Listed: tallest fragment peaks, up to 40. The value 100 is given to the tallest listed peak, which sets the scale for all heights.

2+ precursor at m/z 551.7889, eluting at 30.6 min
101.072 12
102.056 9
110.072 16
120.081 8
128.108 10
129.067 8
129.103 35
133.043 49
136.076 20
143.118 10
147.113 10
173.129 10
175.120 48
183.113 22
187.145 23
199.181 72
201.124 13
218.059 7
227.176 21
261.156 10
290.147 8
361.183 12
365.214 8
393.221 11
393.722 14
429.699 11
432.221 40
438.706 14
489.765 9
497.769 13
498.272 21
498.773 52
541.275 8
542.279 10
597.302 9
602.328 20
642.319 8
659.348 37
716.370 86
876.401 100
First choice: LLC[+57.0215]GGGIAADR, almost certain
Explained intensity: 59%
Backbone bonds with an ion: 8 of 10
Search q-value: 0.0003
Species: Homo sapiens
What each peak is: 175.120 is y1; 290.147 is y2; 361.183 is y3; 432.221 is y4; 602.328 is y6; 659.348 is y7; 716.370 is y8; 876.401 is y9; 438.706 is y9++; 227.176 is b2; 642.319 is y7-NH3; 429.699 is y9-H2O++; 199.181 is a2; 218.059 is internal C[+57.0215]G; 133.043 is C(cam) immonium

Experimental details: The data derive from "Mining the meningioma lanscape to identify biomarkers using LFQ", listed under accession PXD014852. Sample species: Homo sapiens. Experimental condition: material: brain tumor tissue; clinical group: meningioma. Digestion was done with trypsin. Data were collected with HCD fragmentation on Q Exactive.